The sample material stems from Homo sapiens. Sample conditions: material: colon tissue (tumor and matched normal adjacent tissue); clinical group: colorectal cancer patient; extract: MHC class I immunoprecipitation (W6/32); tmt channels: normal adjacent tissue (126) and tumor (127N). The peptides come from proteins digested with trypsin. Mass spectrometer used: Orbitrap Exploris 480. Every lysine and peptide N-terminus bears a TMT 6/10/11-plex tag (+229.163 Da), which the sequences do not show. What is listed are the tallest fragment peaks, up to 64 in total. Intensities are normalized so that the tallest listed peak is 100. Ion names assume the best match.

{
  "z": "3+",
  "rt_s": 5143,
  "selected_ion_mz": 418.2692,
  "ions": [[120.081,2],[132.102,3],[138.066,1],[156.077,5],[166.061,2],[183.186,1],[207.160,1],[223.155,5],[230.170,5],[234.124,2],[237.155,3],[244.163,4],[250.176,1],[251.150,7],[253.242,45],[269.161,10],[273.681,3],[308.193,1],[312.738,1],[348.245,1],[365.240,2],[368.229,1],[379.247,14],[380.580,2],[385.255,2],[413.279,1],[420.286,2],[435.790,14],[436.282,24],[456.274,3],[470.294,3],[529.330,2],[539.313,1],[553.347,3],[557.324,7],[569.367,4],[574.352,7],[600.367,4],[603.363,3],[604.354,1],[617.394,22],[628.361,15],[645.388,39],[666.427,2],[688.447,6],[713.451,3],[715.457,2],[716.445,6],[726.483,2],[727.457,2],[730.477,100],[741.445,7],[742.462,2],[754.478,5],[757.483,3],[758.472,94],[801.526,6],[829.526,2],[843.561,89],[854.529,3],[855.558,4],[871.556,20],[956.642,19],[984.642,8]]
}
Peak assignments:
y1 +L	132.102
y2 +H	269.161
b2++ +TR	244.163
b3 +S	574.352
b4 +A	645.388
b5 +I	758.472
b6 +I	871.556
b6++	436.282
b7 +L	984.642
y2-H2O	251.150
b2-NH3	470.294
b3-NH3	557.324
b4-NH3	628.361
b5-NH3	741.445
b6-NH3	854.529
a4	617.394
a5	730.477
a6	843.561
a7	956.642
tag ion	230.170
Proposed peptides:
- TRSAIILHL, probability 99%
Modifications: only the fixed ones | Elemental formula: C54[13C]4H102N15[15N]O14 | Calculated monoisotopic mass: 1251.7866 Da | Bonds covered: 7 of 8 | Peptide ends: one end was not made by the enzyme | Residues whose order the peaks leave open: T1-R2